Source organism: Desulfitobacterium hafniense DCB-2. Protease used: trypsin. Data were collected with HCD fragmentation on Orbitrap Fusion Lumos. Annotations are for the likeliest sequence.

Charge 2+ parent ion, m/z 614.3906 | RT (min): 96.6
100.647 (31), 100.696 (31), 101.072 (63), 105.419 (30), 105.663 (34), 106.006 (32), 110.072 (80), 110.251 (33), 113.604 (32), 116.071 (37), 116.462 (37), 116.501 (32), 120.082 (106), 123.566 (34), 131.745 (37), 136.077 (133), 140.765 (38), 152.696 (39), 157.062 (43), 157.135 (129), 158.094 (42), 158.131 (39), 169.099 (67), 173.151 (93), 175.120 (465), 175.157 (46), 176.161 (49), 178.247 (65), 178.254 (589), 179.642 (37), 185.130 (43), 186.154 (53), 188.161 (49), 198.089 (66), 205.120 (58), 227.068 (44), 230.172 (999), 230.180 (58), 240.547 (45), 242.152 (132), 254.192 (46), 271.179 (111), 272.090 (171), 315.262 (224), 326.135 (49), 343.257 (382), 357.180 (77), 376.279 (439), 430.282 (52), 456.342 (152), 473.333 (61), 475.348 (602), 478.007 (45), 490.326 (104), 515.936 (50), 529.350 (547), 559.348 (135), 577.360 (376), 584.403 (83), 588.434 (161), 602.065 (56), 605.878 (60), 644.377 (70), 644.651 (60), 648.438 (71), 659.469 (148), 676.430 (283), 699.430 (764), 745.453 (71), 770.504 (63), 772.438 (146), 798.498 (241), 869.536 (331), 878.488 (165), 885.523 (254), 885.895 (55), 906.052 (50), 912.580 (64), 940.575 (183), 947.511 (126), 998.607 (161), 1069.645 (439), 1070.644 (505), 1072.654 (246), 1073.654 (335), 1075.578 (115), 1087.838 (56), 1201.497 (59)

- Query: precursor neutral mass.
  1226.767 Da; that is (m/z − 1.00728) times 2.

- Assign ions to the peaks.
  imm. Q 101.072
y(1)-NH3 158.094
y(1) 175.120
whole tag 230.172
int VAA 242.152
y(2)-NH3 271.179
a(1) 315.262
b(1) 343.257
int LQD 357.180
y(4) 430.282
b(2) 456.342
y(5) 529.350
b(3) 584.403
precursor-NH3²⁺ 605.878
y(6) 644.377
b(4) 699.430
a(5) 770.504
y(7) 772.438
b(5) 798.498
b(6) 869.536
y(8) 885.523
a(7) 912.580
b(7) 940.575

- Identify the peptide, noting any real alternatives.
  [TMT6plex]-LLQDVAAIR
Probability: 99%

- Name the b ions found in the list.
  b1, b2, b3, b4, b5, b6 and b7.